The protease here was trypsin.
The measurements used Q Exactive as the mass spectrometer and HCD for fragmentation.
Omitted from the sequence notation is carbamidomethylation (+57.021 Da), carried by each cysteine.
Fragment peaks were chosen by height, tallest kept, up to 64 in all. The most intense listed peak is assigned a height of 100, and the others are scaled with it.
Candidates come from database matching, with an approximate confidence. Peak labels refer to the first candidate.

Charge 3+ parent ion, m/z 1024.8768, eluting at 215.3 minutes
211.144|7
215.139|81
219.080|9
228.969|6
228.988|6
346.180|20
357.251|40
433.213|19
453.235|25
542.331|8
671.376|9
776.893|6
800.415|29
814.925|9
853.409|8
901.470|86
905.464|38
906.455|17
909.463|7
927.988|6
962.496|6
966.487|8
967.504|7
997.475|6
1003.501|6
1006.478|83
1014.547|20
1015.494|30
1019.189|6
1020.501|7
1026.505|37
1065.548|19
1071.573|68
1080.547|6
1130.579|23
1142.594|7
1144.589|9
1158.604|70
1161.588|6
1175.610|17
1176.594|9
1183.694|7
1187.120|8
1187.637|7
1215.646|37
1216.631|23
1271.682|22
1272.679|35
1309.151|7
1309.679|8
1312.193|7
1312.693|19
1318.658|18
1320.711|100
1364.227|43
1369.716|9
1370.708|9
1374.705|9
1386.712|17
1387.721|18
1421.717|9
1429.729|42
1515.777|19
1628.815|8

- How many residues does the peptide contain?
  The peptide is 29 residues long.

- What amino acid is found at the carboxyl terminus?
  Lysine (K).

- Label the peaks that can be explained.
  y(3) +PLK	357.251
y(5) +NA	542.331
y(6) +E	671.376
y(7) +E	800.415
y(8) +T	901.470
y(9) +I	1014.547
y(10) +G	1071.573
y(11) +S	1158.604
y(12) +L	1271.682
y(13) +D	1386.712
y(16) +NGA	1628.815
y(16)++	814.925
y(21)++	1130.579
y(22)++ +I	1187.120
y(23)++ +G	1215.646
y(25)++ +PL	1320.711
y(26)++ +S	1364.227
y(27)++ +M	1429.729
b(2) +TL	215.139
b(3) +M	346.180
b(4) +S	433.213
b(11)	1183.694
y(25)-NH3++	1312.193
parent-NH3+++	1019.189
int PL	211.144
int MS	219.080
y(25)-NH3++ 13C	1312.693
y(13) 13C	1387.721

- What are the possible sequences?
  {"TLMSPLGITRIFNNGADLSGITEENAPLK": "near certain, 99%"}

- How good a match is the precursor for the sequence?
  Computed m/z 1024.8727, giving +4.0 ppm error.